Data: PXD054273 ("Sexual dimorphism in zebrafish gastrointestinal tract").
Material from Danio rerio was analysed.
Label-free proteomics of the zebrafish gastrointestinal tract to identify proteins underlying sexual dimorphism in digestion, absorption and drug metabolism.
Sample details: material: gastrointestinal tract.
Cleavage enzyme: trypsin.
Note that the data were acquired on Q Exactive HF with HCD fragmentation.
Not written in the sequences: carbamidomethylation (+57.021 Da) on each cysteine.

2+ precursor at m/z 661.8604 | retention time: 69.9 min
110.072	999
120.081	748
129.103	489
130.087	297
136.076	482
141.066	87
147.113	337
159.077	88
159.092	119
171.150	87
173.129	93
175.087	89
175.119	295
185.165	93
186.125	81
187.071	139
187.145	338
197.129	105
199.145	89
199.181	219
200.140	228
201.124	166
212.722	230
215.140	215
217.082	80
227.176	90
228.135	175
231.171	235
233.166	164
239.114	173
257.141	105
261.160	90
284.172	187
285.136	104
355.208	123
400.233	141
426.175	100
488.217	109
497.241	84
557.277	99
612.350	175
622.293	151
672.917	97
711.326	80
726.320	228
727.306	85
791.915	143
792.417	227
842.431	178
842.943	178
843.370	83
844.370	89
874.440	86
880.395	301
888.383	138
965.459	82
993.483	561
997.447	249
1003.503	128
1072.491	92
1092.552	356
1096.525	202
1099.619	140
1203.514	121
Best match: THPNFEPGLVVL - 0.55; alternatively something else - 0.45
Measured neutral mass: 1321.706 Da
Assignments:
110.072	999 imm. H
120.081	748 imm. F
129.103	489 unassigned
130.087	297 unassigned
136.076	482 unassigned
141.066	87 unassigned
147.113	337 unassigned
159.077	88 unassigned
159.092	119 unassigned
171.150	87 unassigned
173.129	93 unassigned
175.087	89 unassigned
175.119	295 unassigned
185.165	93 unassigned
186.125	81 unassigned
187.071	139 unassigned
187.145	338 unassigned
197.129	105 unassigned
199.145	89 unassigned
199.181	219 unassigned
200.140	228 unassigned
201.124	166 unassigned
212.722	230 unassigned
215.140	215 unassigned
217.082	80 unassigned
227.176	90 unassigned
228.135	175 unassigned
231.171	235 y2
233.166	164 unassigned
239.114	173 b2
257.141	105 unassigned
261.160	90 unassigned
284.172	187 unassigned
285.136	104 unassigned
355.208	123 unassigned
400.233	141 unassigned
426.175	100 unassigned
488.217	109 int. PNFE
497.241	84 b9²⁺
557.277	99 unassigned
612.350	175 unassigned
622.293	151 unassigned
672.917	97 unassigned
711.326	80 unassigned
726.320	228 b6
727.306	85 unassigned
791.915	143 unassigned
792.417	227 unassigned
842.431	178 unassigned
842.943	178 unassigned
843.370	83 unassigned
844.370	89 unassigned
874.440	86 unassigned
880.395	301 b8
888.383	138 unassigned
965.459	82 unassigned
993.483	561 b9
997.447	249 unassigned
1003.503	128 unassigned
1072.491	92 unassigned
1092.552	356 b10
1096.525	202 unassigned
1099.619	140 unassigned
1203.514	121 unassigned